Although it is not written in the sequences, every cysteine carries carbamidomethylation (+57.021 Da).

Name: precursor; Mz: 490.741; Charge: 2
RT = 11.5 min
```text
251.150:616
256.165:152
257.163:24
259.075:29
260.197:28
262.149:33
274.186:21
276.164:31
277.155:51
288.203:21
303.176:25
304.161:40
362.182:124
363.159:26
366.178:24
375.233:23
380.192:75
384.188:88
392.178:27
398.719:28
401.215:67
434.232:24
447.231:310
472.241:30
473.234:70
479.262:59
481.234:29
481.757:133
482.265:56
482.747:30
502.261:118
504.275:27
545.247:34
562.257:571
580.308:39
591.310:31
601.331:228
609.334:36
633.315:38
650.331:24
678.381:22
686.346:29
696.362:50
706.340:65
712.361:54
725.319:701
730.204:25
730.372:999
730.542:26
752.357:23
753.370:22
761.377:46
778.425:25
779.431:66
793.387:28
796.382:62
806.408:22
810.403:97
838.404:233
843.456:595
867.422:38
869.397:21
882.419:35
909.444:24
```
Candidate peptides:
1. AALYDGSQR | 0.90
Backbone bonds with an ion: 6 of 8
Fragment matches: 725.319 (y6), 562.257 (y5), 447.231 (y4), 838.404 (y7), 256.165 (b3), 401.215 (b4-18), 392.178 (int. LYD), 303.176 (y2), 909.444 (y8)
Further peaks fit a co-eluting peptide: HLEVTPER [z=2] - 251.150 (b2), 304.161 (y2), 380.192 (b3), 479.262 (b4), 502.261 (y4), 580.308 (b5), 601.331 (y5), 730.372 (y6), 806.408 (b7), 843.456 (y7)

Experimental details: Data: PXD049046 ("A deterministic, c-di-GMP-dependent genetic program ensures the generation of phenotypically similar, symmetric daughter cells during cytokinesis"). The sample under study is from Myxococcus xanthus. The study asks how the diguanylate cyclase DmxA is recruited to the cell division site in Myxococcus xanthus and how its cytokinesis-timed c-di-GMP burst yields phenotypically similar daughter cells. Proximity labelling with miniTurbo-tagged baits (DmxA, FtsK) versus an sfGFP-miniTurbo control was used in cephalexin-treated cells to find divisome partners. Sample conditions: material: cells; treatment: biotin 100 µM and cephalexin 35 µg/ml; time: 4 h; medium: 1% CTT liquid medium; extract: streptavidin enrichment of biotinylated proteins, on-bead tryptic digest. Protease used: trypsin. Fragmentation: HCD; instrument: Orbitrap Exploris 480.